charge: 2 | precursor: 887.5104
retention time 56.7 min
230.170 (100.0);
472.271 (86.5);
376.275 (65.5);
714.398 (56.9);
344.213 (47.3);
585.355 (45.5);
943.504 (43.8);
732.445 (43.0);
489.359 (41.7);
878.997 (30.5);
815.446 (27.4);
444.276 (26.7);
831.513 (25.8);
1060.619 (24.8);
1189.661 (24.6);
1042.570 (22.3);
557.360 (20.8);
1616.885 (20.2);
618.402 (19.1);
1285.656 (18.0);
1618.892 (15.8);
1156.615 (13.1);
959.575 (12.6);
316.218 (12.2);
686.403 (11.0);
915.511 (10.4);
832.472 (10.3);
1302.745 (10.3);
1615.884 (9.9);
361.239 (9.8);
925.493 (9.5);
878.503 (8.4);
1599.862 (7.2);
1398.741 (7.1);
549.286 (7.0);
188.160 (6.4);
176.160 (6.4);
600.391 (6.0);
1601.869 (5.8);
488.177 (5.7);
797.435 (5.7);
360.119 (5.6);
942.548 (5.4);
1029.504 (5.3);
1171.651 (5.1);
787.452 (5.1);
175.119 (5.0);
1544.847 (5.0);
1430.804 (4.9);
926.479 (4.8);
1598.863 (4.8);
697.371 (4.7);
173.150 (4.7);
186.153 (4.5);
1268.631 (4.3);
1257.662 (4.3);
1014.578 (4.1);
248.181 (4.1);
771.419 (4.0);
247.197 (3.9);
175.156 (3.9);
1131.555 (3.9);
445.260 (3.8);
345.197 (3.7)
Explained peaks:
376.275 y1
489.359 y2
618.402 y3
732.445 y4
831.513 y5
959.575 y6
1060.619 y7
1189.661 y8
1302.745 y9
1430.804 y10
344.213 b1
472.271 b2
585.355 b3
714.398 b4
815.446 b5
943.504 b6
1042.570 b7
1156.615 b8
1285.656 b9
1398.741 b10
600.391 y3-H2O
942.548 y6-NH3
1171.651 y8-H2O
697.371 b4-NH3
797.435 b5-H2O
925.493 b6-H2O
926.479 b6-NH3
1268.631 b9-NH3
316.218 a1
444.276 a2
557.360 a3
686.403 a4
787.452 a5
915.511 a6
1014.578 a7
1257.662 a9
878.503 parent-H2O²⁺
878.997 parent-NH3²⁺
230.170 whole tag
Rank 1: (+229.16)-NQIETQVNELK(+229.16) 99%
Mods: a TMT 6/10/11-plex tag on the N-terminus and a TMT 6/10/11-plex tag on K11; Elemental formula: C71[13C]8H134N18[15N]2O25; Share of listed intensity explained: 85%; Backbone bonds with an ion: 10 of 10; Precursor neutral mass: 1773.006 Da; Residues the ladder does not order: none

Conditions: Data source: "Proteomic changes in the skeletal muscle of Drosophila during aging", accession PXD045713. Species of origin: Drosophila melanogaster. The sample: run type: fraction series; strain: w1118; material: thorax (skeletal muscle), male; mixed conditions: age 1 week and 8 weeks; fraction: 9. The digest was prepared with trypsin. Mass spectrometer Orbitrap Fusion, fragmentation HCD.